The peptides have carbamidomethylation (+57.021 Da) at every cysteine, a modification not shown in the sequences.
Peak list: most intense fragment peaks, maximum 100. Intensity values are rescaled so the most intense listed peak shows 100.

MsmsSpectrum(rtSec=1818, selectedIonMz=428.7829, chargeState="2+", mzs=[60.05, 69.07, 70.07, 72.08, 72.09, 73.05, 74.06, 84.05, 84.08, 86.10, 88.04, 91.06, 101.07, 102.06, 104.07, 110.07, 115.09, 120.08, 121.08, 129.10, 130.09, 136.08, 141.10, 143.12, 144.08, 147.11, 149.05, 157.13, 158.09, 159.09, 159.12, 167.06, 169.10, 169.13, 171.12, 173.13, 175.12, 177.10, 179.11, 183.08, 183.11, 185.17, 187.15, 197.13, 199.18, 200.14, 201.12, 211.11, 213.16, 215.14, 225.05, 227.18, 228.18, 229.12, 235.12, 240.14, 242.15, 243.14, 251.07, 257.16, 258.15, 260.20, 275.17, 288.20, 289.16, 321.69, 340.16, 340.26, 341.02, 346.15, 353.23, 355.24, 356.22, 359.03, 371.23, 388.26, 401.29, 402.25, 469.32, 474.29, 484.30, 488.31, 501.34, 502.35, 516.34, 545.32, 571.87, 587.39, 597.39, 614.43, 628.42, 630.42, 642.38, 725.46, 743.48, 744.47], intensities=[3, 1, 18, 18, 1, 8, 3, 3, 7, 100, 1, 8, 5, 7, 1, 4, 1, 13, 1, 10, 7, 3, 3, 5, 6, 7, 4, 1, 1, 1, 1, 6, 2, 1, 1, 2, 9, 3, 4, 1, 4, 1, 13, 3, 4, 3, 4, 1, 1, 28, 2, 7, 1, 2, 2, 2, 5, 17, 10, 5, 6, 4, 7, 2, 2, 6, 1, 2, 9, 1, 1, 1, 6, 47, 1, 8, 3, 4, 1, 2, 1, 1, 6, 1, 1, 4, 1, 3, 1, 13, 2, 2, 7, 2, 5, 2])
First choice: LELLLQK
Estimated confidence: 0.90
Other possibilities: -
Elemental formula: C40H73N9O11
Calculated monoisotopic mass: 855.5430 Da
Mass error: +9.7 ppm
Intensity explained: 44%
Bonds covered: 5 of 6
Observed mass: 855.551 Da
Peak assignments: 84.05 = Imm-E-H2O, 84.08 = Imm-K-NH3, 86.10 = Imm-L/I, 101.07 = Imm-Q, 102.06 = Imm-E, 129.10 = y1-H2O, 130.09 = y1-NH3, 147.11 = y1, 215.14 = a2, 243.14 = b2, 257.16 = y2-H2O, 258.15 = y2-NH3, 275.17 = y2, 340.26 = internal LLL, 356.22 = b3, 371.23 = y3-NH3, 388.26 = y3, 501.34 = y4, 614.43 = y5, 725.46 = y6-H2O

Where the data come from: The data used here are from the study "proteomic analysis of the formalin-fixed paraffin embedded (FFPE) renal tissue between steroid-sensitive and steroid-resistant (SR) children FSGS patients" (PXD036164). Sample origin: Homo sapiens. The sample: material: kidney biopsy, formalin-fixed paraffin-embedded; clinical group: focal segmental glomerulosclerosis (children). Protein digestion was performed with trypsin. Mass spectrometer Q Exactive HF, fragmentation HCD.